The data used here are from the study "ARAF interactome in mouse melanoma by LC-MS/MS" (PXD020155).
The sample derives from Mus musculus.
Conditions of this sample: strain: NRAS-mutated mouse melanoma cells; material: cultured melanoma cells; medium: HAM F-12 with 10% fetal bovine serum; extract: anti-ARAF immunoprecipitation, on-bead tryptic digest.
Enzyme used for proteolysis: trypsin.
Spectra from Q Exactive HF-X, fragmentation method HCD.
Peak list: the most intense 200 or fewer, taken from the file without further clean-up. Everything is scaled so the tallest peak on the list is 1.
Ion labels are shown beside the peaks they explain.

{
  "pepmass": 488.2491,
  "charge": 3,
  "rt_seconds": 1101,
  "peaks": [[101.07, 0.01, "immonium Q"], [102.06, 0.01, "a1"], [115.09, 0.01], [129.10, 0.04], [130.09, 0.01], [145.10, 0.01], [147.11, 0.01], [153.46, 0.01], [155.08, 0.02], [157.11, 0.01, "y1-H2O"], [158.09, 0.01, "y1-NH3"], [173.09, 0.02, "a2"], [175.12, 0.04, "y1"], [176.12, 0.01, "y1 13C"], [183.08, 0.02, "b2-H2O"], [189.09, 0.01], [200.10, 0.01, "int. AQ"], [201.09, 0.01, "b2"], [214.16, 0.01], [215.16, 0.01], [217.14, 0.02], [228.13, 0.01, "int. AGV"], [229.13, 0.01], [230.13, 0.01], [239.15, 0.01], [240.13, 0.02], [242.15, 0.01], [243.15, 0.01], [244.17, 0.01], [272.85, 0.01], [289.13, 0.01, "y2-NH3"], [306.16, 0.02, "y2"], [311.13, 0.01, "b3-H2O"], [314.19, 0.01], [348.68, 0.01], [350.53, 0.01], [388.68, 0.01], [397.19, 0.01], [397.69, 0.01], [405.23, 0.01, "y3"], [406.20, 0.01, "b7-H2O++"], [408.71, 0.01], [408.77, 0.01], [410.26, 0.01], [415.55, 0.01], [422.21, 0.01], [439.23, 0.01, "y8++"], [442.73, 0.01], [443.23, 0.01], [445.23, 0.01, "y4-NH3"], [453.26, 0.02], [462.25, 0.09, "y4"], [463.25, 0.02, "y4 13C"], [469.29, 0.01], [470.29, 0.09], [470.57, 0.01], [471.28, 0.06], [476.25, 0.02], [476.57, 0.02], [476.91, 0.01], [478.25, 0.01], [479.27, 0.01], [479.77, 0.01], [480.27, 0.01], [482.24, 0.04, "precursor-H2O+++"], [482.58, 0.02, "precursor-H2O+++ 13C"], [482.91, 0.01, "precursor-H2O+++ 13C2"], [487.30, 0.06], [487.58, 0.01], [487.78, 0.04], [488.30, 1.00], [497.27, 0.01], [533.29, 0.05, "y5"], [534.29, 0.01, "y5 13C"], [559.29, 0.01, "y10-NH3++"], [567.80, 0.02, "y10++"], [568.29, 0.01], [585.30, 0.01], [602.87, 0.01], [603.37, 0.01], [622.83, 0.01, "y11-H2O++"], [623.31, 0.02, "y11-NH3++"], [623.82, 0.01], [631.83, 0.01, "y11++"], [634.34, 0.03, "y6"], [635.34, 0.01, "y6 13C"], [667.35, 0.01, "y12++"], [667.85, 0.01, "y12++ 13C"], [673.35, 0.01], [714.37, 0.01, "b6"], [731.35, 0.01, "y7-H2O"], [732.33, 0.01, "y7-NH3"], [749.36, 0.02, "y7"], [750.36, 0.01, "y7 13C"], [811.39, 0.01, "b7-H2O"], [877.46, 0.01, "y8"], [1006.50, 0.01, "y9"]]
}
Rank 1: EAQKEKDTAGVMR [99%]
Mods: none
Elemental formula: C59H103N19O22S
Calculated mass: 1461.7246 Da
Matched intensity: 27%
Bonds covered: 12 of 12
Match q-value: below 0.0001
Protein match: Protein phosphatase 1 regulatory subunit 12A (Ppp1r12a, Q9DBR7)
Species: Mus musculus
Measured neutral mass: 1461.725 Da
Order taken from the database: none